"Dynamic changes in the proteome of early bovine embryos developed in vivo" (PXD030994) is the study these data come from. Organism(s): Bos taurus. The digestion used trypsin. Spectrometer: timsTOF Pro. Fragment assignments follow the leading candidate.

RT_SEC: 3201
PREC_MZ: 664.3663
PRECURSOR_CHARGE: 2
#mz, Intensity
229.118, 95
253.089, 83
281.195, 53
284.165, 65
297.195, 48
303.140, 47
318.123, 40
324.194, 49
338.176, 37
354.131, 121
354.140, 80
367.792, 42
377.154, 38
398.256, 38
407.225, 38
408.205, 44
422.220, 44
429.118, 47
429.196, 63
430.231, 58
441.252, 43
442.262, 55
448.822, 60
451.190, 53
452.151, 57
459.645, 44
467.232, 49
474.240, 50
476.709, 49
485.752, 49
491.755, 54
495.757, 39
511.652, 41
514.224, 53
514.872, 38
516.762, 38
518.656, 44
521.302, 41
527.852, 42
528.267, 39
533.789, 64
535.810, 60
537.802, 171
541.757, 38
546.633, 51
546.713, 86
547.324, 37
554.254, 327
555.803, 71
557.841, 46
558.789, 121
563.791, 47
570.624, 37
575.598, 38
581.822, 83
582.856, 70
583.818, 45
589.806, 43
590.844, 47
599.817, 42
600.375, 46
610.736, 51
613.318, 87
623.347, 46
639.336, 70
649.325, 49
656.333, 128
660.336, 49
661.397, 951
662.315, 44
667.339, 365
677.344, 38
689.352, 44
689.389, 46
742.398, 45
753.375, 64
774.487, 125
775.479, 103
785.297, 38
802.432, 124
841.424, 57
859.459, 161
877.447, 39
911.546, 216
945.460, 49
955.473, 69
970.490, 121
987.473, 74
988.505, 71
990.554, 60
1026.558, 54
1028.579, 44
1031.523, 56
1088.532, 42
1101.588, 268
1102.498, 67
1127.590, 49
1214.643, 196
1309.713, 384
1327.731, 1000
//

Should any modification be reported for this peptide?
The answer is no.

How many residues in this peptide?
Number of residues: 11.

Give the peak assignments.
y2 338.18
y5 661.40
y6 774.49
y7 911.55
y8 1026.56
y9 1127.59
y10 1214.64
b5 554.25
b6 667.34
b9 990.55
y4-NH3 547.32
y9-NH3²⁺ 555.80
b3-H2O 284.17
b6-H2O 649.33
b8-H2O 859.46
b8-H2O²⁺ 430.23
a6 639.34
parent 1327.73
int. TDH 354.14

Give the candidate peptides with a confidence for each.
LSTDHIPILYR
Probability correct: 99%
Runners-up: none

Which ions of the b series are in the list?
b5, b6 and b9.

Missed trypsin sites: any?
No, none.

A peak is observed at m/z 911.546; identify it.
m/z 911.546 is identified as y7, representing the last 7 residues (HIPILYR), charge 1+.

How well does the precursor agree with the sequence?
The calculated m/z is 664.3721, so the error is -8.7 ppm.